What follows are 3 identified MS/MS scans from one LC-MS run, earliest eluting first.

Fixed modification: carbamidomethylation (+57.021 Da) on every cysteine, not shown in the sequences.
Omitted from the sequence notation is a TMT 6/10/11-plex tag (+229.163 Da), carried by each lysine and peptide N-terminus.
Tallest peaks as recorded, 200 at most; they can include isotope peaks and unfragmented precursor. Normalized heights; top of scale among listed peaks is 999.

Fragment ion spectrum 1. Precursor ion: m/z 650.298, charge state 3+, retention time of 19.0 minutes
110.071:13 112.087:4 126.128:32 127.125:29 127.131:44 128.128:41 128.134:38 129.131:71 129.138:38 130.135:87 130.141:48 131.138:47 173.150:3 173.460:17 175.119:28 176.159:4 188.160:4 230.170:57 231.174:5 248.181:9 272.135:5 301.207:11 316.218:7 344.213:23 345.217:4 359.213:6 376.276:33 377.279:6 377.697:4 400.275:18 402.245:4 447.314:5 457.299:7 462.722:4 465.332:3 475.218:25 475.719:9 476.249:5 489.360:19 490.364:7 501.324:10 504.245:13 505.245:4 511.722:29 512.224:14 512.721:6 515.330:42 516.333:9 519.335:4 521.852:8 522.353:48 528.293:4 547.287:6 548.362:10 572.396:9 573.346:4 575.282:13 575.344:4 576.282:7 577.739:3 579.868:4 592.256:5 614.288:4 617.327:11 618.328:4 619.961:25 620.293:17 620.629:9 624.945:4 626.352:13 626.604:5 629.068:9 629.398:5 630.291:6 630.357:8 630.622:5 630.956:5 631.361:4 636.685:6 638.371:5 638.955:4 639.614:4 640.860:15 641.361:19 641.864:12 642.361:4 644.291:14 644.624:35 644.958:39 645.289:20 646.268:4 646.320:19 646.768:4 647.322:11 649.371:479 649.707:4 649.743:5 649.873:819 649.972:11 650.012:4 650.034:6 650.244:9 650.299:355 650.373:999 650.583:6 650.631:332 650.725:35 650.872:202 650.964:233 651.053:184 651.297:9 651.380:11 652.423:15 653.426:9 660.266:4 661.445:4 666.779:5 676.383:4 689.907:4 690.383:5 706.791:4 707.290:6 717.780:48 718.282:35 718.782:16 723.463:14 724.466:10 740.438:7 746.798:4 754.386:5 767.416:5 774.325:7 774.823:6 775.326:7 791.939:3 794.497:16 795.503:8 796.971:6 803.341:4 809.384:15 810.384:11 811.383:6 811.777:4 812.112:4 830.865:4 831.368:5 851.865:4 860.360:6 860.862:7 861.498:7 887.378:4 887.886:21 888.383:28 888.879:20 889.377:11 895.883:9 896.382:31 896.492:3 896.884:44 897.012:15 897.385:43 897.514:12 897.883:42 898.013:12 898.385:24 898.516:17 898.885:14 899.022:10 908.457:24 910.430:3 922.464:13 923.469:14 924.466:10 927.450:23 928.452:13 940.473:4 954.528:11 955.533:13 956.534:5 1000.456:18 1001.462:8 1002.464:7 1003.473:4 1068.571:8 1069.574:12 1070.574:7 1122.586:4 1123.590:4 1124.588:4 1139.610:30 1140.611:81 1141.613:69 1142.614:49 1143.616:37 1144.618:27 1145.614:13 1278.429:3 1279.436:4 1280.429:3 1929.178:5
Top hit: NLCHMDCHDLLNR with a sodium ion in place of a proton (+21.982 Da); the site is not settled (90%)
Species: Homo sapiens | Precursor neutral mass: 1947.872 Da
Marked peaks: immonium H 110.07 | immonium R-NH3 112.09 | reporter 126.13 | reporter 127.13 | reporter 127.13 | reporter 128.13 | reporter 128.13 | reporter 129.13 | reporter 129.14 | reporter 130.14 | reporter 130.14 | reporter 131.14 | y1 175.12 | whole tag 230.17 | whole tag iso1 231.17 | y2-NH3 272.14 | a1 316.22 | b1 344.21 | b1 iso1 345.22 | b4(2+) 377.70 | y3 402.25 | b2 457.30 | b6(2+) 511.72 | b6(2+) iso1 512.22 | b6(2+) iso2 512.72 | y4 515.33 | y4 iso1 516.33 | b3 617.33 | b3 iso1 618.33 | y5 630.36 | y5 iso1 631.36 | p-H2O(3+) 644.29 | p-NH3(3+) 644.62 | p-NH3(3+) iso1 644.96 | p-NH3(3+) iso2 645.29 | p(3+) 650.30 | p(3+) iso1 650.63 | p(3+) iso2 650.96 | p(3+) iso3 651.30 | b8(2+) 660.27 | y10(2+) 666.78 | b9(2+) 717.78 | b9(2+) iso1 718.28 | b9(2+) iso2 718.78 | y11(2+) 746.80 | b4 754.39 | y6 767.42 | b10(2+) 774.33 | b10(2+) iso1 774.82 | b10(2+) iso2 775.33 | y12(2+) 803.34 | b11(2+) 830.87 | b11(2+) iso1 831.37 | b12(2+) 887.89 | b12(2+) iso1 888.38 | b12(2+) iso2 888.88 | b12(2+) iso3 889.38 | y7 927.45 | y7 iso1 928.45

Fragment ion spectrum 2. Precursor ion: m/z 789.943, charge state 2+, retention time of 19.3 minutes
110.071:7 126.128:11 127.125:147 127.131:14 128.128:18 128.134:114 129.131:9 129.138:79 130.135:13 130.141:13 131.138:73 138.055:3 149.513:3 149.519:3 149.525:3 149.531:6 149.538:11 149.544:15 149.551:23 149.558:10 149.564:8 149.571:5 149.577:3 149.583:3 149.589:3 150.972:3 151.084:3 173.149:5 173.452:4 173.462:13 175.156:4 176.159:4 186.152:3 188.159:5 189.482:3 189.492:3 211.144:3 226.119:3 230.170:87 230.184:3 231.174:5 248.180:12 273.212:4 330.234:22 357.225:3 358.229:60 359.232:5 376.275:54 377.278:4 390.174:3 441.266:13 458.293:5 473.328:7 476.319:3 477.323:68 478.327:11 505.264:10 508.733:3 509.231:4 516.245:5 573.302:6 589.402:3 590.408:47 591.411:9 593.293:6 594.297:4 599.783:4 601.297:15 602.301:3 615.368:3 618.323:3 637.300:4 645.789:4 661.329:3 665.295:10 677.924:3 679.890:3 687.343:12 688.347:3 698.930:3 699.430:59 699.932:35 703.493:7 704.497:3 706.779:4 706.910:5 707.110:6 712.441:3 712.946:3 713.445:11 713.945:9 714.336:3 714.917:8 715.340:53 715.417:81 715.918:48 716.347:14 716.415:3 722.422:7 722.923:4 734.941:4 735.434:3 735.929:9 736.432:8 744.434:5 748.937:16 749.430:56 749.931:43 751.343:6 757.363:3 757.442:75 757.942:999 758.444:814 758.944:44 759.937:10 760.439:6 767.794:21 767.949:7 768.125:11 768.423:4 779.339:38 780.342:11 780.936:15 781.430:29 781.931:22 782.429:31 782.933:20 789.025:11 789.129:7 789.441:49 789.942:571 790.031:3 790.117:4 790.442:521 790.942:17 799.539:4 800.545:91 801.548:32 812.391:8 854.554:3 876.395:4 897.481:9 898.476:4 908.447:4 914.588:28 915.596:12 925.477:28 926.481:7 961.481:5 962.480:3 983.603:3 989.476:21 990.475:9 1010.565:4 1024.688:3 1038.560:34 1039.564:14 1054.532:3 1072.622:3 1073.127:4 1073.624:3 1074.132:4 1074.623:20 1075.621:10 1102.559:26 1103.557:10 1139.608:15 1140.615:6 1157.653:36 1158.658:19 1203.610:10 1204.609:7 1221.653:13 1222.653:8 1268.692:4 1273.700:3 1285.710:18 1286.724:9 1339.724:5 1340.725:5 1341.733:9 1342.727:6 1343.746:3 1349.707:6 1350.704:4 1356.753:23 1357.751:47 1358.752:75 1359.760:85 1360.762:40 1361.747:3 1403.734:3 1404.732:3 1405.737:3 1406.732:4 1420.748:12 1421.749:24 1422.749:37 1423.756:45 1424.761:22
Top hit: QM[Oxidation]CNPIITK (99%)
Theoretical neutral mass: 1577.8675 Da | Explained intensity: 76% | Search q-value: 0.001 | Species: Homo sapiens | Precursor neutral mass: 1577.871 Da | Specificity: one end was not made by the enzyme
Marked peaks: reporter 126.13 | reporter 127.13 | reporter 127.13 | reporter 128.13 | reporter 128.13 | reporter 129.13 | reporter 129.14 | reporter 130.14 | reporter 130.14 | reporter 131.14 | whole tag 230.17 | whole tag iso1 231.17 | a1 330.23 | b1 358.23 | b1 iso1 359.23 | y1 376.28 | y1 iso1 377.28 | b2-CH4SO 441.27 | y2 477.32 | y2 iso1 478.33 | b2 505.26 | y3 590.41 | y3 iso1 591.41 | b3-CH4SO 601.30 | b3-CH4SO iso1 602.30 | a3 637.30 | b3 665.30 | y4 703.49 | y4 iso1 704.50 | b4-CH4SO 715.34 | b4-CH4SO iso1 716.35 | a4 751.34 | p-CH4SO(2+) 757.94 | p-CH4SO(2+) iso1 758.44 | p-CH4SO(2+) iso2 758.94 | b4 779.34 | b4 iso1 780.34 | p-H2O(2+) 780.94 | p-NH3(2+) 781.43 | p-NH3(2+) iso1 781.93 | p-NH3(2+) iso2 782.43 | p-NH3(2+) iso3 782.93 | p(2+) 789.94 | p(2+) iso1 790.44 | p(2+) iso2 790.94 | y5 800.55 | y5 iso1 801.55 | b5-CH4SO 812.39 | b5 876.40 | y6 914.59 | y6 iso1 915.60 | b6-CH4SO 925.48 | b6-CH4SO iso1 926.48 | a6 961.48 | a6 iso1 962.48 | b6 989.48 | b6 iso1 990.48 | b7-CH4SO 1038.56 | b7-CH4SO iso1 1039.56 | y7 1074.62 | y7 iso1 1075.62 | b7 1102.56 | b7 iso1 1103.56 | b8-CH4SO 1139.61 | b8-CH4SO iso1 1140.62 | y8-CH4SO 1157.65 | y8-CH4SO iso1 1158.66 | b8 1203.61 | b8 iso1 1204.61 | y8 1221.65 | y8 iso1 1222.65

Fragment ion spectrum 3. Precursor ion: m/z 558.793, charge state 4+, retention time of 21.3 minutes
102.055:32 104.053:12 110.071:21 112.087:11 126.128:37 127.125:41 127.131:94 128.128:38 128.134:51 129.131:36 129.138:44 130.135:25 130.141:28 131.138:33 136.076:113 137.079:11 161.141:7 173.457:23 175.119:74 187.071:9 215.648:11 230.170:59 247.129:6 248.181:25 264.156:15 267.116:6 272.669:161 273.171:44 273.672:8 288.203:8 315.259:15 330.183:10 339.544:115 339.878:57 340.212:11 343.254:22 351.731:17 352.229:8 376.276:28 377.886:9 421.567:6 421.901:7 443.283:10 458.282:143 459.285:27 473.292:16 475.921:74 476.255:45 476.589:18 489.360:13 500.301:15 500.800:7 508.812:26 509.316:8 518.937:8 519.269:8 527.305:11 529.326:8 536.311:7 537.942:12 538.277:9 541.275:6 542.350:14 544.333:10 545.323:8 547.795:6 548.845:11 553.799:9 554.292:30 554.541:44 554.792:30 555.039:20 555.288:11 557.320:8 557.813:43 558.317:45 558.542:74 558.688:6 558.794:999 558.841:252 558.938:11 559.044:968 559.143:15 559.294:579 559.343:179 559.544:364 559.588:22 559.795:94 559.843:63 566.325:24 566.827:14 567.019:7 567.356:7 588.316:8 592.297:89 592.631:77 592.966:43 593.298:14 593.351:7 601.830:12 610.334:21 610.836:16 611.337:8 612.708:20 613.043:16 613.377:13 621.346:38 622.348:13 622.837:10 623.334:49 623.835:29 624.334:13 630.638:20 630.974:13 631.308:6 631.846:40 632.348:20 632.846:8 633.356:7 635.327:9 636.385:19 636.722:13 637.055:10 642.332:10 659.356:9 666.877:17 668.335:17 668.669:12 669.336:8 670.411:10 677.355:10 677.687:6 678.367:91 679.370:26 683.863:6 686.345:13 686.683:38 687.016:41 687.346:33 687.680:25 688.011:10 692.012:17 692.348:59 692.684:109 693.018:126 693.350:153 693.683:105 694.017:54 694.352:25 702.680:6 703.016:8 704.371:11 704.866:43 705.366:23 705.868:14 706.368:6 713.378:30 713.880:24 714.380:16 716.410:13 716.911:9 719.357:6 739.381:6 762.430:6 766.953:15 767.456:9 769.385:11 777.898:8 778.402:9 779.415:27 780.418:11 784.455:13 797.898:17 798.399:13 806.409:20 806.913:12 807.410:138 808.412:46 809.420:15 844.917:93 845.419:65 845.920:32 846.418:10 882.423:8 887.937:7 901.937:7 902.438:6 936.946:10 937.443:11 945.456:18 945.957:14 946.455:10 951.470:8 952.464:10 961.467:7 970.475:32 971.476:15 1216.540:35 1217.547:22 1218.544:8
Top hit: IDYGEYMDKN[Deamidated]NVRR (99%)
Theoretical neutral mass: 2231.1410 Da | Explained intensity: 75% | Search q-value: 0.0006 | Species: Homo sapiens | Precursor neutral mass: 2231.143 Da
Marked peaks: immonium E 102.06 | immonium M 104.05 | immonium R-NH3 112.09 | reporter 126.13 | reporter 127.13 | reporter 127.13 | reporter 128.13 | reporter 128.13 | reporter 129.13 | reporter 129.14 | reporter 130.14 | reporter 130.14 | reporter 131.14 | immonium Y 136.08 | immonium Y iso1 137.08 | y1 175.12 | int. GE 187.07 | y3(2+) 215.65 | whole tag 230.17 | y4-NH3(2+) 264.16 | y4(2+) 272.67 | y4(2+) iso1 273.17 | y4(2+) iso2 273.67 | a1 315.26 | y5(2+) 330.18 | y6(3+) 339.54 | y6(3+) iso1 339.88 | y6(3+) iso2 340.21 | b1 343.25 | y7(3+) 377.89 | y8(3+) 421.57 | y8(3+) iso1 421.90 | b2 458.28 | b2 iso1 459.29 | int. DK 473.29 | y9(3+) 475.92 | y9(3+) iso1 476.26 | y9(3+) iso2 476.59 | y6-NH3(2+) 500.30 | y6-NH3(2+) iso1 500.80 | y6(2+) 508.81 | y6(2+) iso1 509.32 | y10(3+) 518.94 | y10(3+) iso1 519.27 | y4-NH3 527.31 | y11(3+) 537.94 | y11(3+) iso1 538.28 | y4 544.33 | p-H2O(4+) 554.29 | p-NH3(4+) 554.54 | p-NH3(4+) iso1 554.79 | p-NH3(4+) iso2 555.04 | p-NH3(4+) iso3 555.29 | p(4+) 558.79 | p(4+) iso1 559.04 | p(4+) iso2 559.29 | p(4+) iso3 559.54 | y7(2+) 566.33 | y7(2+) iso1 566.83 | int. DKN[Deamidated] 588.32 | y12(3+) 592.30 | y12(3+) iso1 592.63 | y12(3+) iso2 592.97 | y12(3+) iso3 593.30 | a3 593.35 | b3 621.35 | b3 iso1 622.35 | y8-H2O(2+) 622.84 | y8-NH3(2+) 623.33 | y8-NH3(2+) iso1 623.84 | y8-NH3(2+) iso2 624.33 | y13(3+) 630.64 | y13(3+) iso1 630.97 | y13(3+) iso2 631.31 | y8(2+) 631.85 | y8(2+) iso1 632.35 | y8(2+) iso2 632.85 | y5-NH3 642.33 | y5 659.36 | b4 678.37 | b4 iso1 679.37 | b13(3+) 686.68 | b13(3+) iso1 687.02 | b13(3+) iso2 687.35 | b13(3+) iso3 687.68 | y9-H2O(2+) 704.37 | y9-NH3(2+) 704.87 | y9-NH3(2+) iso1 705.37 | y9-NH3(2+) iso2 705.87 | y9-NH3(2+) iso3 706.37 | y9(2+) 713.38 | y9(2+) iso1 713.88 | y9(2+) iso2 714.38 | int. MDKN[Deamidated] 719.36 | y10-NH3(2+) 769.39 | y10(2+) 777.90 | b9-H2O(2+) 778.40 | a5 779.42 | a5 iso1 780.42 | y11-NH3(2+) 797.90 | y11-NH3(2+) iso1 798.40 | y11(2+) 806.41 | y11(2+) iso1 806.91 | b5 807.41 | b5 iso1 808.41 | b5 iso2 809.42 | b10(2+) 844.92 | b10(2+) iso1 845.42 | b10(2+) iso2 845.92 | b10(2+) iso3 846.42 | y12(2+) 887.94 | b11(2+) 901.94 | b11(2+) iso1 902.44 | y13-NH3(2+) 936.95 | y13-NH3(2+) iso1 937.44 | y13(2+) 945.46 | y13(2+) iso1 945.96 | y13(2+) iso2 946.46 | b12(2+) 951.47 | b6-H2O 952.46 | b6 970.48 | b6 iso1 971.48 | b8 1216.54 | b8 iso1 1217.55 | b8 iso2 1218.54

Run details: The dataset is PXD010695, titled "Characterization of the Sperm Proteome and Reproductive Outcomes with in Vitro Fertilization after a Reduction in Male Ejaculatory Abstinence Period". Organism of origin: Homo sapiens. Sample conditions: material: sperm from semen; clinical group: normal. Proteins were digested with trypsin. Which instrument and fragmentation? Orbitrap Fusion and HCD.